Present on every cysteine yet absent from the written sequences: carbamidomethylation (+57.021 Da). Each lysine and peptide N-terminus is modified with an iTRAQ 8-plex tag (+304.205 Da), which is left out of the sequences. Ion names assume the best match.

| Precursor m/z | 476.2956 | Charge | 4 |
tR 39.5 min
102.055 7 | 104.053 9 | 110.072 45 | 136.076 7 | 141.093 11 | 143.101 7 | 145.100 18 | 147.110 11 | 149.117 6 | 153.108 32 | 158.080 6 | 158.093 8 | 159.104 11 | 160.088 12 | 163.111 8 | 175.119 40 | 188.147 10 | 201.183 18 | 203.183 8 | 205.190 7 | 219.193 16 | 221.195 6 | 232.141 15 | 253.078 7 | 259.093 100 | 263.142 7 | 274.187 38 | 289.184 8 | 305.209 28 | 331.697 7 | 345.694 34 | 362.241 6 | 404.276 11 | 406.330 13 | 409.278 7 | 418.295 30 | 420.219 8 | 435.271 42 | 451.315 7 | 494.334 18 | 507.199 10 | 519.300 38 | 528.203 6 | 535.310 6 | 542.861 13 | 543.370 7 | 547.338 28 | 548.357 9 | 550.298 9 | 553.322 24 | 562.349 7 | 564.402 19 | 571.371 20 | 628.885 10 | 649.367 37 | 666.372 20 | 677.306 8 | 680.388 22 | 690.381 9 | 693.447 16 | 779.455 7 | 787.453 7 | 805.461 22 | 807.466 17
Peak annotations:
- 451.315: y1
- 409.278: y4++
- 494.334: y6++
- 542.861: y7++
- 362.241: y7+++
- 571.371: y8++
- 628.885: y9++
- 418.295: b1
- 547.338: b2
- 102.055: immonium E
Leading candidate: LEVDGPGLLRPK - 90%
Chemical formula: C72[13C]14H148N22[15N]2O23 | Calculated monoisotopic mass: 1901.1560 Da | Precursor error: -1.4 ppm | Matched intensity: 14% | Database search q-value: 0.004 | Source protein: protein-glutamine gamma-glutamyltransferase (B6CGM1) | Residues: 700-711 | Observed mass: 1901.153 Da

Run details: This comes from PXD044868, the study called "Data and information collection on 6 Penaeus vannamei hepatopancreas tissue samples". Sample origin: Penaeus vannamei. The sample: material: hepatopancreas; treatment: white spot syndrome virus infection; time: 12 h post infection. The sample was digested using trypsin. Spectrometer: Q Exactive HF.